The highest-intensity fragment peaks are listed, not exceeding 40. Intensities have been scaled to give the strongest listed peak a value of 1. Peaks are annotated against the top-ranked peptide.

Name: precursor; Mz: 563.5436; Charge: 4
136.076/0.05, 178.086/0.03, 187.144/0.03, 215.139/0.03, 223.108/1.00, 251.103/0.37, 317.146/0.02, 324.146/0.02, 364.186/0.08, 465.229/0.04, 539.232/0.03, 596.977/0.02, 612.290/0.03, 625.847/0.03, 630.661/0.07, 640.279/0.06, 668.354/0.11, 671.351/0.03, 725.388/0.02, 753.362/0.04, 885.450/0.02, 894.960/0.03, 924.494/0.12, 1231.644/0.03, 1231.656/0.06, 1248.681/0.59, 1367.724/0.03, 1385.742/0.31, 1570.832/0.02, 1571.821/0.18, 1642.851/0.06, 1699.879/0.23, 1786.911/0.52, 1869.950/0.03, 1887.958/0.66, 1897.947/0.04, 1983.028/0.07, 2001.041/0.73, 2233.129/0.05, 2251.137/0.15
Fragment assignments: y(5) at 671.351, y(8) at 924.494, y(11) at 1248.681, y(12) at 1385.742, y(13) at 1571.821, y(14) at 1642.851, y(15) at 1699.879, y(16) at 1786.911, y(17) at 1887.958, y(18) at 2001.041, b(2) at 251.103, b(3) at 364.186, b(4) at 465.229, y(11)-NH3 at 1231.656, y(12)-H2O at 1367.724, y(16)-NH3++ at 885.450, y(17)-H2O at 1869.950, y(18)-H2O at 1983.028, a(2) at 223.108, p at 2251.137, internal LT-CO at 187.144, internal LT at 215.139, internal TSGA at 317.146, internal WH at 324.146, Y immonium at 136.076
Leading candidate: SYLTSGAWHPARPGVFFTTR
Reliability: 99%
Mods: none | Formula: C105H151N29O27 | Precursor error: +5.3 ppm | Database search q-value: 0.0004 | Taxon: Trypanosoma brucei

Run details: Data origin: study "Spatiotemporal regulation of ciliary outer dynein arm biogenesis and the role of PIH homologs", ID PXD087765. The sample was sourced from Trypanosoma brucei. Conditions of this sample: genotype: PIH1D1 RNAi knockdown. Proteins were cut into peptides with trypsin. MS used: TripleTOF 5600.